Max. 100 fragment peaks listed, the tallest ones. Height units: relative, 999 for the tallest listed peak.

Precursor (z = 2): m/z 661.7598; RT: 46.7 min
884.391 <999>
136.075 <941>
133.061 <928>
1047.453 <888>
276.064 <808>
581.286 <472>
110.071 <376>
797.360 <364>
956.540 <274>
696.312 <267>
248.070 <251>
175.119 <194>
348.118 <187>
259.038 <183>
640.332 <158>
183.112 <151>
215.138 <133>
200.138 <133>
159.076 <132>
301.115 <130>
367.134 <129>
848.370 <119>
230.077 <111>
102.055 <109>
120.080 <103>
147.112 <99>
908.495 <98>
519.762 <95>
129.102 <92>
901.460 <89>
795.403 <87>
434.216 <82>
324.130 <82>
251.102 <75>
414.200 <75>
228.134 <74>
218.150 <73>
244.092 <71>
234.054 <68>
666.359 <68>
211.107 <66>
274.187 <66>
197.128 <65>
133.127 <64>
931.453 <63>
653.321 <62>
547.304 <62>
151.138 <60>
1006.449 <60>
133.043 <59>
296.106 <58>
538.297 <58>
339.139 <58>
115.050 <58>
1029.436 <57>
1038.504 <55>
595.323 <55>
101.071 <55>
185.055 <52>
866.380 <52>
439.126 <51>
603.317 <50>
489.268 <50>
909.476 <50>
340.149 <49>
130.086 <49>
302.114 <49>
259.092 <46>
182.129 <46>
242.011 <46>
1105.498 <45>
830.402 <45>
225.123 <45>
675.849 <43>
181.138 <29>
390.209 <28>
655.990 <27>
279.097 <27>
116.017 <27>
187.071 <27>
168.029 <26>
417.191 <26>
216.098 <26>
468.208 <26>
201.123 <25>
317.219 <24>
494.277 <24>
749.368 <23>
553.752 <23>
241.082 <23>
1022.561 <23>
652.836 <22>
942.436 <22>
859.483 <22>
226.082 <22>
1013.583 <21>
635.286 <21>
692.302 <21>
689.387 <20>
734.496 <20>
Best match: DC[Carbamidomethyl]YSTDFC[Carbamidomethyl]VR (99%)
Modified residues: carbamidomethylation on C2 and carbamidomethylation on C8; Elemental formula: C54H79N15O20S2; Calculated mass: 1321.5067 Da; Mass error: -1.3 ppm; Intensity explained: 47%; Protein: Membrane-bound acylglycerophosphatidylinositol O-acyltransferase MBOAT7 (MBOAT7, Q96N66); Taxon: Homo sapiens; Neutral mass: 1321.505 Da
Ion assignments:
  120.08 Imm-F
  133.04 Imm-C(cam)
  136.08 Imm-Y
  175.12 y1
  248.07 a2
  251.10 internal YS
  274.19 y2
  276.06 b2
  340.15 y5-NH3++
  417.19 y3-NH3
  434.22 y3
  439.13 b3
  581.29 y4
  696.31 y5
  797.36 y6
  866.38 y7-H2O
  884.39 y7
  1029.44 y8-H2O
  1047.45 y8

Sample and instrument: Sample origin: Homo sapiens. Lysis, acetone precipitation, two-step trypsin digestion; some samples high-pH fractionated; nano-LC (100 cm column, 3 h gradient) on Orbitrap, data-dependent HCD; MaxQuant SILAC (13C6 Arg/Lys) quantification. Conditions of this sample: strain: HCA2-hTert; material: primary fibroblasts; genotype: wild type; treatment: heavy SILAC labeling (13C6 Arg, 13C6 Lys); time: 4 days of labeling; medium: SILAC MEM with 15% dialyzed FBS; setting: confluent quiescent culture; fraction: 3. Fragmented by HCD.